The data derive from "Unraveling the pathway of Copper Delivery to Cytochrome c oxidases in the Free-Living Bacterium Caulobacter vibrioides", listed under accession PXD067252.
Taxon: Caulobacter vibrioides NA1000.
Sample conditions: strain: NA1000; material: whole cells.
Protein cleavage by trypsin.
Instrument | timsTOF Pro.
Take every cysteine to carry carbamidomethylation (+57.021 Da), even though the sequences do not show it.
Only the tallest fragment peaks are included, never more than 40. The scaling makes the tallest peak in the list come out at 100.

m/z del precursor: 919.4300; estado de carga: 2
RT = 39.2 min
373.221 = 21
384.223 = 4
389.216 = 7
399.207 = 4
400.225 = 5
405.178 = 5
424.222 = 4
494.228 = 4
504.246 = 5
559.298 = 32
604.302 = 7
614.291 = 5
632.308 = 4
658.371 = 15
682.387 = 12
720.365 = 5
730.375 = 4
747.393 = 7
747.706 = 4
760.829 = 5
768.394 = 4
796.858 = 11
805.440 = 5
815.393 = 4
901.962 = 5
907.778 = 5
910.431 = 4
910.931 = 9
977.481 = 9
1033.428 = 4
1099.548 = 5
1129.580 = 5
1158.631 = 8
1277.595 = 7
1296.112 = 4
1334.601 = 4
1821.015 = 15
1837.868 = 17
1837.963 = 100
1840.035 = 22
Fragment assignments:
  373.221 y3 +TPR
  559.298 y4 +W
  658.371 y5 +V
  805.440 y6 +F
  977.481 y8 +GD
  1277.595 y11 +AND
  1334.601 y12 +G
  760.829 y14 2+ +AD
  389.216 b4
  504.246 b5 +D
  632.308 b7 +GA
  1033.428 b11
  614.291 b7-H2O
  910.431 p-H2O 2+
  910.931 p-NH3 2+
  405.178 int FAAD
Proposed peptide: VFAADGANDGDFVWTPR (near certain)
Formula: C83H116N22O26; Bonds covered: 10 of 16; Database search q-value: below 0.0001; Organism: Caulobacter vibrioides; Neutral mass: 1836.845 Da; Order not shown by the fragments: V1-A3, N8-D9, G10-D11, T15-R17